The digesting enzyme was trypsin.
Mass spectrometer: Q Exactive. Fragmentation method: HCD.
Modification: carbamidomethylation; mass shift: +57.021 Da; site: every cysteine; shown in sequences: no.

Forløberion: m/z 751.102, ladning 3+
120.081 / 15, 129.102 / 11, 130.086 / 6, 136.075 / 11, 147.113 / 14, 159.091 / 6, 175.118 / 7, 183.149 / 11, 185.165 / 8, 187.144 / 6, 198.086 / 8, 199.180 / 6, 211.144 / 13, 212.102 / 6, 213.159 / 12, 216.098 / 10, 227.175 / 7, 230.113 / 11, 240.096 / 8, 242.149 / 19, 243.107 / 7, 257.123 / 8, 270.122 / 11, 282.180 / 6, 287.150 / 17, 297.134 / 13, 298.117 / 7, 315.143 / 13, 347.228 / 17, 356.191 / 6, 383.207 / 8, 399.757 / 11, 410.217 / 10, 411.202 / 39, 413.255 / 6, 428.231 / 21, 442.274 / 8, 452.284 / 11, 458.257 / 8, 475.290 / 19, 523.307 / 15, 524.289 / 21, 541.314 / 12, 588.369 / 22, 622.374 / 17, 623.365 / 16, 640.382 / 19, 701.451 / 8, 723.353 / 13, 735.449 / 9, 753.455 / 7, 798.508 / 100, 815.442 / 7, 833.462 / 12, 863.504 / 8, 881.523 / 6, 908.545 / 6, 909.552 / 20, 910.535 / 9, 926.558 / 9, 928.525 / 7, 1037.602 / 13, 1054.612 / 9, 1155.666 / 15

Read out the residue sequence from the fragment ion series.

Precursor: m/z 751.102; charge: 3+; neutral mass: 2250.284 Da.

Starting from water plus a proton (19.018), the y series reads from the C-terminus:
y1 147.113: +128.095 = K
y3 347.228: +200.115 = a gap, perhaps L/I + S, or T + V
y4 475.290: +128.062 = Q
y5 588.369: +113.079 = L/I
y6 701.451: +113.082 = L/I
y7 798.508: +97.057 = P
y8 926.558: +128.050 = Q
y9 1054.612: +128.054 = Q
y10 1155.666: +101.054 = T
Subtracting the last y ion from MH+: 1095.63 = an open gap

b ladder from the N-terminus, baseline proton = 1.007:
b2 315.143: +314.136 = a gap, perhaps Q + W
b3 428.231: +113.088 = L/I
b4 541.314: +113.083 = L/I
b5 640.382: +99.068 = V
b6 753.455: +113.073 = L/I
b7 881.523: +128.068 = Q

Joining the ladders at b 881.523 and y 1155.666: 215.11 = a gap, perhaps K + S, or N + T, or Q + S

What the steps support is [314.136]LLVLQ[215.11]TQQPLLQ[200.115]K; they leave the rest open. Each L may be isoleucine.

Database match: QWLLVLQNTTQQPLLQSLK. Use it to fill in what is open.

QW accounts for the 314.136 gap (calc. 314.138).
NT accounts for the 215.11 gap (calc. 215.091).
SL accounts for the 200.115 gap (calc. 200.116).
Total: 2250.274 Da calculated, 2250.284 Da from the precursor.

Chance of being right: 99%
Assigned peaks:
| m/z | ion |
|---|---|
| 147.11 | y1 +K |
| 347.23 | y3 +SL |
| 475.29 | y4 +Q |
| 588.37 | y5 +L |
| 701.45 | y6 +L |
| 798.51 | y7 +P |
| 399.76 | y7^2+ |
| 926.56 | y8 +Q |
| 1054.61 | y9 +Q |
| 1155.67 | y10 +T |
| 315.14 | b2 +QW |
| 428.23 | b3 +L |
| 541.31 | b4 +L |
| 640.38 | b5 +V |
| 753.46 | b6 +L |
| 881.52 | b7 +Q |
| 129.10 | y1-18 |
| 130.09 | y1-17 |
| 458.26 | y4-17 |
| 908.55 | y8-18 |
| 909.55 | y8-17 |
| 1037.60 | y9-17 |
| 297.13 | b2-18 |
| 298.12 | b2-17 |
| 410.22 | b3-18 |
| 411.20 | b3-17 |
| 523.31 | b4-18 |
| 524.29 | b4-17 |
| 622.37 | b5-18 |
| 623.37 | b5-17 |
| 735.45 | b6-18 |
| 863.50 | b7-18 |
| 287.15 | a2 |
| 183.15 | internal-PL-28 |
| 185.17 | internal-LV-28 |
| 198.09 | internal-NT-18 |
| 199.18 | internal-LL-28 |
| 211.14 | internal-PL |
| 212.10 | internal-TQ-18 |
| 213.16 | internal-LV |
| 216.10 | internal-NT |
| 227.18 | internal-LL |
| 230.11 | internal-TQ |
| 242.15 | internal-LQ |
| 243.11 | internal-QN |
| 257.12 | internal-QQ |
| 356.19 | internal-LQN |
| 413.26 | internal-WLL |
| 452.28 | internal-QPLL |
| 159.09 | Imm-W |